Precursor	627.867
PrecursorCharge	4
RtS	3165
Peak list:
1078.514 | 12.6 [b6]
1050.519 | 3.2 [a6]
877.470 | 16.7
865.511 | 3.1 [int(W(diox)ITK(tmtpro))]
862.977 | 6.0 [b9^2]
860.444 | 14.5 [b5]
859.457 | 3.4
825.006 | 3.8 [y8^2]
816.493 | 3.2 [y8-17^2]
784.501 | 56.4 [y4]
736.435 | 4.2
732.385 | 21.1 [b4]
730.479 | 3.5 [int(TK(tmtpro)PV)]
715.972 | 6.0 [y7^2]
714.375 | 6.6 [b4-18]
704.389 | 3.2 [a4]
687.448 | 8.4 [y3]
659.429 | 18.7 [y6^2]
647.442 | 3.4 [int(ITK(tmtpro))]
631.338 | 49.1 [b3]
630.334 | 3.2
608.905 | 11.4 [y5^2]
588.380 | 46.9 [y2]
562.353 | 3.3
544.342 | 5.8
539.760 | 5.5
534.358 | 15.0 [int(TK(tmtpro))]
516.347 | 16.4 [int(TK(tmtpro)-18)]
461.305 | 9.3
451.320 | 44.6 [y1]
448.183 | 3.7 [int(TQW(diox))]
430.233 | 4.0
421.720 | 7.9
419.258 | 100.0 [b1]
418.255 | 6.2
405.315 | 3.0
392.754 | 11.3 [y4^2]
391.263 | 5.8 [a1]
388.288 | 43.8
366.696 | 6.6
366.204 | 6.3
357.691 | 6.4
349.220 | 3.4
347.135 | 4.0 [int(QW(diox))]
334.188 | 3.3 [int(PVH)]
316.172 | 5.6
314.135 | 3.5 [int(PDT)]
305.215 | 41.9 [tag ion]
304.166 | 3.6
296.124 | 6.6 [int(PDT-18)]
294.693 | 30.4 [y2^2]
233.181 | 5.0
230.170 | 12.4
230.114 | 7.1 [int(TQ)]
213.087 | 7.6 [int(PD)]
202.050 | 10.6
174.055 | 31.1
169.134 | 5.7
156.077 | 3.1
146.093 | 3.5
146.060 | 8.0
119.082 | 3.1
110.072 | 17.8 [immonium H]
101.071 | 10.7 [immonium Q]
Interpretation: (tmtpro)-NPDTQW(diox)ITK(tmtpro)PVHK(tmtpro), probability 90%
Modified residues: a TMTpro tag on the N-terminus, dioxidation on W6, a TMTpro tag on K9 and a TMTpro tag on K13
Formula: C95[13C]21H185N23[15N]6O31
Calculated mass: 2507.4318 Da
Explained intensity: 73%
Bond coverage: 11 of 12
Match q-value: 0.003
Species: Homo sapiens
Neutral mass: 2507.439 Da
Residues the ladder does not order: P2-D3

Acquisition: Sample conditions: organism: Homo sapiens; influenza A virus; strain: A549; material: cells; fraction: F13. The proteins had been digested by trypsin. Method used for fragmentation: HCD.